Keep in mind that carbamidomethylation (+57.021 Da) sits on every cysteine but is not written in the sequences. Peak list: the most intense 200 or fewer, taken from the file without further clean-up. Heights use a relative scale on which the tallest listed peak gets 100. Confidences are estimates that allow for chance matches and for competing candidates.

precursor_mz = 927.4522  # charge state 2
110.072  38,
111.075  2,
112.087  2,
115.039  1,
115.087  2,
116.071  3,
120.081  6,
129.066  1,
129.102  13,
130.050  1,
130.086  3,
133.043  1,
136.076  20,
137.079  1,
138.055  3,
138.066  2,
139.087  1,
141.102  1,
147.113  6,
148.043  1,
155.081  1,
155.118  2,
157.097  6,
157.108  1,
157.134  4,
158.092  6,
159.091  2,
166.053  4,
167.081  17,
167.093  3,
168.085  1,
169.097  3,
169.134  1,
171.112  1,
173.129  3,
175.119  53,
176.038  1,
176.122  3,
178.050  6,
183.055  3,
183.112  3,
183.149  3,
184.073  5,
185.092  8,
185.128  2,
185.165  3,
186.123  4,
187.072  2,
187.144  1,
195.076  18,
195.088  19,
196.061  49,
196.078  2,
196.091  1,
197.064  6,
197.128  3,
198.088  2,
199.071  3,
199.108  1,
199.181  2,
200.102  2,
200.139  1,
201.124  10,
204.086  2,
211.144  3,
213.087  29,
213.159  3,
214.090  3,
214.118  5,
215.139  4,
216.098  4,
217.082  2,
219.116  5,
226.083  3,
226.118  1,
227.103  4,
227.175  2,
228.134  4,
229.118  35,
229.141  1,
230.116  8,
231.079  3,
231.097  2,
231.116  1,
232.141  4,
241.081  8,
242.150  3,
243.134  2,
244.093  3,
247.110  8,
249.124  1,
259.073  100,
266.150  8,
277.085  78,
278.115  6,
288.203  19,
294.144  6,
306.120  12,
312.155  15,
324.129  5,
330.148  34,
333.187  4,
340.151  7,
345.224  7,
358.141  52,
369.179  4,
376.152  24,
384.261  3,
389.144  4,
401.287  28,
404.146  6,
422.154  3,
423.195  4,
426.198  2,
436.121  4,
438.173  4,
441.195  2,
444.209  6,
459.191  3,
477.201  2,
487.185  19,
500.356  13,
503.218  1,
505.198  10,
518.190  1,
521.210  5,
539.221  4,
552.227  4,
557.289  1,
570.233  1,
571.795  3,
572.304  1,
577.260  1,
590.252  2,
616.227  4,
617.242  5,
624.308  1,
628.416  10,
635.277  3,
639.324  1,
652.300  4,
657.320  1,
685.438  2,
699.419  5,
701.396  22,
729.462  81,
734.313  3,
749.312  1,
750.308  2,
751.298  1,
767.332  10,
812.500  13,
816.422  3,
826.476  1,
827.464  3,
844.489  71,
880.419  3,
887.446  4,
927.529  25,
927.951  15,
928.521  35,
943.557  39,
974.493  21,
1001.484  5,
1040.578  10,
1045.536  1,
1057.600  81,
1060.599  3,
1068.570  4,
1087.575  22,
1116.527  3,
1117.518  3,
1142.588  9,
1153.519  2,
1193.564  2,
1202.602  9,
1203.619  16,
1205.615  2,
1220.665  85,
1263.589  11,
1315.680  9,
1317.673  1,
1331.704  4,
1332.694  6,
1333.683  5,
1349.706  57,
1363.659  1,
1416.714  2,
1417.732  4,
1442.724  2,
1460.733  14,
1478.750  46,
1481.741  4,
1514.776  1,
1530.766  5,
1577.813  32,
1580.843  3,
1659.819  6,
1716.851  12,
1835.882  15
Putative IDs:
* HGENTLDISADLNELGR: 99%
Mods: none
Chemical formula: C76H124N24O30
Error: -0.9 ppm
Precursor neutral mass: 1852.890 Da
Order not fixed by the main ion series: S9-A10, L12-E14
Fragment ions: 175.119 y1, 110.072 immonium H, 701.396 y6, 1087.575 y10, 974.493 y9, 195.088 b2, 306.120 b3-H2O, 1716.851 y16, 767.332 b7, 1315.680 y12, 1202.602 y11, 345.224 y3, 1659.819 y15, 158.092 y1-NH3, 324.129 b3, 1530.766 y14, 521.210 b5-H2O, 438.173 b4, 232.141 y2, 652.300 b6, 539.221 b5, 176.122 y1 iso1, 880.419 b8, 816.422 y7, 635.277 b6-NH3, 167.093 a2, 111.075 immonium H iso1, 112.087 immonium R-NH3, 750.308 b7-NH3, 1153.519 b11, 577.260 b11^2, 196.091 b2 iso1, 157.108 y1-H2O, 624.308 a6
Probably co-isolated: EM[Oxidation]VEEYNVDTQVLLR, 2+, precursor 927.45. Ions: 277.085 b2, 288.203 y2, 376.152 b3, 401.287 y3, 500.356 y4, 505.198 b4, 628.416 y5, 729.462 y6, 844.489 y7, 943.557 y8, 1057.600 y9, 1220.665 y10, 1349.706 y11, 1478.750 y12, 1577.813 y13

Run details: Species in the dataset: Spodoptera frugiperda and Trichoplusia ni. The sample: strain: Sf21; material: cells; extract: tryptic peptides, high pH reversed-phase prefractionated; method: MaxQuant Andromeda peak list, HCD FTMS. Proteolytic enzyme: trypsin. Peaks come from MaxQuant's processed lists, in which most multiply charged fragments are given as 1+.